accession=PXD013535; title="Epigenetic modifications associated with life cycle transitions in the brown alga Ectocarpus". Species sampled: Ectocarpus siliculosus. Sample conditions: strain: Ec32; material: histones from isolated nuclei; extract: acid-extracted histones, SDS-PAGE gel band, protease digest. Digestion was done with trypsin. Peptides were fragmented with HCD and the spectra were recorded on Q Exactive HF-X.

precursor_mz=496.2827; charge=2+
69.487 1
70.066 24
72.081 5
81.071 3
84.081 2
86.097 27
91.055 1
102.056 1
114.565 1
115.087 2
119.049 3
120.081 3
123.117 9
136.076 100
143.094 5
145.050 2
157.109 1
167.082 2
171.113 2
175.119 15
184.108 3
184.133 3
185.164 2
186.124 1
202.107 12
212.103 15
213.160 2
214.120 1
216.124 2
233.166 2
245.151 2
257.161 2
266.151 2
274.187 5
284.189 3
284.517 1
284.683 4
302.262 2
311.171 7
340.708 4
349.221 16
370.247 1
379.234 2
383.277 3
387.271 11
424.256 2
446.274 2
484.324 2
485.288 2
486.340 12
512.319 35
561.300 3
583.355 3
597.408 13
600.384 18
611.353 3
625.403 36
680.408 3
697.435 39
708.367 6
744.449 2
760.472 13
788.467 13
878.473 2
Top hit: LGIFDSALR (prob. 0.90)
Modifications: none; Theoretical neutral mass: 990.5498 Da; Precursor mass error: +1.0 ppm; Share of listed intensity explained: 11%; Cleavages seen: 6 of 8; Observed mass: 990.551 Da
Fragment ions:
* 86.097 = imm(L/I)
* 120.081 = imm(F)
* 157.109 = y1-H2O
* 171.113 = b2
* 175.119 = y1
* 446.274 = y4
* 561.300 = y5
* 708.367 = y6
* 878.473 = y8
Apparently also in the isolation window: RLLELYPNVLVR (3+), giving y2 274.187, b3 383.277, y3 387.271, y4 486.340, b4 512.319, y5 600.384, b5 625.403, y6 697.435, b6 788.467